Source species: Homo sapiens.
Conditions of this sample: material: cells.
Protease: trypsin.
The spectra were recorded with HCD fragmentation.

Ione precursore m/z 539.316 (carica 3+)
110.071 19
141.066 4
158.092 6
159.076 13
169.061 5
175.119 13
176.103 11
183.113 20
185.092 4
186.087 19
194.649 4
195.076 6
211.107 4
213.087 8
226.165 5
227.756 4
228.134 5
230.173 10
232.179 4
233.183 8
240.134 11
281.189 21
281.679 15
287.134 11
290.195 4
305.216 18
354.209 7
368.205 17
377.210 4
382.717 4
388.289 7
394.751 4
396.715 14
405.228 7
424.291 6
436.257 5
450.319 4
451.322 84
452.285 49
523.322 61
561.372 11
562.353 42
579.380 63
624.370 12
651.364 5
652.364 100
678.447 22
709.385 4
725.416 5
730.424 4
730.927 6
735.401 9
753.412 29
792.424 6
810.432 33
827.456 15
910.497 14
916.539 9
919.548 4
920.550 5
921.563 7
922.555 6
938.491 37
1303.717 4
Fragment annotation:
451.322  y1 +K[+304.2071]
226.165  y1^2+
579.380  y2 +Q
290.195  y2^2+
678.447  y3 +V
452.285  b1 +[+304.2071]-F
523.322  b2 +A
652.364  b3 +E
753.412  b4 +T
810.432  b5 +G
938.491  b6 +Q
561.372  y2-H2O
562.353  y2-NH3
281.679  y2-NH3^2+
735.401  b4-H2O
792.424  b5-H2O
424.291  a1
624.370  a3
725.416  a4
910.497  a6
141.066  internal TG-H2O
158.092  internal GQ-CO
159.076  internal TG
186.087  internal GQ
228.134  internal QV
287.134  internal TGQ
305.216  cleaved tag
Assignment: [+304.2071]-FAETGQVQK[+304.2071], secure, 99%
Modified residues: a TMTpro tag on the N-terminus and a TMTpro tag on K9
Chemical formula: C60[13C]14H120N14[15N]4O21
Theoretical neutral mass: 1614.9227 Da
Share of listed intensity explained: 70%
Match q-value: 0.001
From protein: Clathrin heavy chain 1 (CLTC, Q00610)
Species: Homo sapiens
Stretches of unproven order: none